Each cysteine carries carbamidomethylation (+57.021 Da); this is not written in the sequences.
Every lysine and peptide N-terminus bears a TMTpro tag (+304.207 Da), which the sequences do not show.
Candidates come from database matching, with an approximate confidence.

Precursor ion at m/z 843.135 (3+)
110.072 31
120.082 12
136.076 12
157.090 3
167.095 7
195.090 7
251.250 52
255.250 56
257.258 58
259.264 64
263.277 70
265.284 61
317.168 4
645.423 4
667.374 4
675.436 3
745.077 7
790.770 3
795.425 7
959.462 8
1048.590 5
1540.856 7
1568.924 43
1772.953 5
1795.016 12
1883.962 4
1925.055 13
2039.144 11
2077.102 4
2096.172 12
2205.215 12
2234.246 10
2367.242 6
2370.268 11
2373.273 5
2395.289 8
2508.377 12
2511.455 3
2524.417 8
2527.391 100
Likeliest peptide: TFNQVEIKPEMIGHYL, probability 0.40
Fragment ions:
y8: 959.462
b3: 667.374
b4: 795.425
b8: 1568.924
b10: 1795.016
b12: 2039.144
b13: 2096.172
b13(2+): 1048.590
p: 2527.391
internal-EIK: 675.436
imm(H): 110.072
imm(F): 120.082
imm(Y): 136.076

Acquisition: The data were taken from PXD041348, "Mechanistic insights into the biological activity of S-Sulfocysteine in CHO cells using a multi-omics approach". The sample derives from Cricetulus griseus. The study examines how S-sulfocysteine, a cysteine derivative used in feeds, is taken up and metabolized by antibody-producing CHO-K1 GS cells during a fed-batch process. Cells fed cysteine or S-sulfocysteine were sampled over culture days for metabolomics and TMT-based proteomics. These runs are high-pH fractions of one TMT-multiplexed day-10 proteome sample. The sample: run type: fraction series; strain: CHO-K1 GS; material: cells; extract: tryptic peptides, high pH reversed-phase fraction; fraction: fraction 4. Digest: trypsin. Instrument = timsTOF Pro.